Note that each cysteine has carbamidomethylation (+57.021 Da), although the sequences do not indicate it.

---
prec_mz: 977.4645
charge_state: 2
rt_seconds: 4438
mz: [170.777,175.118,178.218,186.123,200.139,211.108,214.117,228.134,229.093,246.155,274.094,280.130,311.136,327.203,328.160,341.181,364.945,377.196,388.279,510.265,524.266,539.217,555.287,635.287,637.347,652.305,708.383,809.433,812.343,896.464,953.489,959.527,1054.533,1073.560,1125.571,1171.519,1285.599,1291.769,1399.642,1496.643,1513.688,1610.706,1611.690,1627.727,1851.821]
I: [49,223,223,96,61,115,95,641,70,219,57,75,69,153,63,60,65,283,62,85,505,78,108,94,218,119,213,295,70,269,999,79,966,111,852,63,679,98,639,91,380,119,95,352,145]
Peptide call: INVNNNCATGSTALFMAR (high, 99%)
Modifications: only the fixed ones
Elemental formula: C80H132N26O27S2
Precursor error: -2.7 ppm
Protein match: Sterol carrier protein 2 (SCP2, P22307)
Neutral mass: 1952.914 Da
Cleavage: one end was not made by the enzyme
Order not shown by the fragments: I1-N2
Assigned peaks: y1 (175.118), int(NV-CO) (186.123), a2 (200.139), b2-NH3 (211.108), int(NV) (214.117), b2 (228.134), int(NN) (229.093), y2 (246.155), b3 (327.203), int(NVN) (328.160), y3 (377.196), y4 (524.266), b5 (555.287), y5 (637.347), b6-NH3 (652.305), y6 (708.383), y7 (809.433), y8 (896.464), y9 (953.489), y10 (1054.533), y11 (1125.571), y12 (1285.599), y13 (1399.642), y14 (1513.688), y15-NH3 (1610.706), y15 (1627.727)

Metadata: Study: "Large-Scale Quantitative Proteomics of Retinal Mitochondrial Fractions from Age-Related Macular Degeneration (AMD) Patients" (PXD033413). The sample was obtained from Homo sapiens. Cleaved with trypsin. Acquisition was done on Orbitrap Fusion Lumos.